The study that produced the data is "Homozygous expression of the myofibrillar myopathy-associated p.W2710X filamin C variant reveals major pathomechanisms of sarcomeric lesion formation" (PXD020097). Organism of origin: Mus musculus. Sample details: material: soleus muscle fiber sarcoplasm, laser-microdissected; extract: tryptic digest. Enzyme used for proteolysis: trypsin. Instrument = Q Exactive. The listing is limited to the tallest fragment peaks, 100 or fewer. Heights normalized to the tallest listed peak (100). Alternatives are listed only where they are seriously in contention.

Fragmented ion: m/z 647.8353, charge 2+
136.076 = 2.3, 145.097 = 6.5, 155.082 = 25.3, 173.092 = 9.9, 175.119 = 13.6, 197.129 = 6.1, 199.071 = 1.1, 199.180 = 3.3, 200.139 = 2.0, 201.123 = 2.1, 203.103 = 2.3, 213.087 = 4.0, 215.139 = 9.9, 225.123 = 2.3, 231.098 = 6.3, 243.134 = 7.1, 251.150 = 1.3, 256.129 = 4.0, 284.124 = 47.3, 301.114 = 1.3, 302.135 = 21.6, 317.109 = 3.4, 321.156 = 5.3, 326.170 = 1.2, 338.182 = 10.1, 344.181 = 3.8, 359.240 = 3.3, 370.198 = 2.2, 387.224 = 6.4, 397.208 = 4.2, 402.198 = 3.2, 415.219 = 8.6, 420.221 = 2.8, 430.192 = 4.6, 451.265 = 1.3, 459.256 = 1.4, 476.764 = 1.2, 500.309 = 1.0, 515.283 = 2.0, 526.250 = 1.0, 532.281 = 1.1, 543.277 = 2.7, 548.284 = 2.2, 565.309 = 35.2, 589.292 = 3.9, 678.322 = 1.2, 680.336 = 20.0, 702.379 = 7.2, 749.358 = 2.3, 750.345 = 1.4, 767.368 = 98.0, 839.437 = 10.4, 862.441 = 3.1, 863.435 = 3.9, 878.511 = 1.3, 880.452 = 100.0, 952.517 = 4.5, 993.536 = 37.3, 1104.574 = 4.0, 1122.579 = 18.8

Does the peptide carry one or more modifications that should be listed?
No modifications to list.

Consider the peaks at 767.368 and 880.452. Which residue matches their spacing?
The residue matching the gap of 113.084 is leucine or isoleucine (L/I), residue mass 113.084.

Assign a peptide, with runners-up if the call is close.
1) ATEILSDNIYR (99%)

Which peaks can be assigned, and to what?
y7 880.452 | y6 767.368 | b3-H2O 284.124 | y8 993.536 | y4 565.309 | b2-H2O 155.082 | b3 302.135 | y5 680.336 | y9 1122.579 | y1 175.119 | y2 338.182 | int EI-CO 215.139 | b2 173.092 | b4 415.219 | int EI 243.134 | a2 145.097 | a4 387.224 | int TE 231.098 | y2-NH3 321.156 | int LSDN 430.192 | b4-H2O 397.208 | y9-H2O 1104.574 | int TE-H2O 213.087 | int TEI 344.181 | int SDN 317.109 | y7-H2O 862.441 | y6-H2O 749.358 | int EI-H2O 225.123 | int TE-CO 203.103 | imm(Y) 136.076 | y4-NH3 548.284 | int LS 201.123 | y6-NH3 750.345 | y3 451.265 | int TEI-H2O 326.170
Likely co-fragmented peptide: DTQLHLDDALR/2 at m/z 648.83, with y3 359.240 | y5 589.292 | y6 702.379 | y7 839.437 | y8 952.517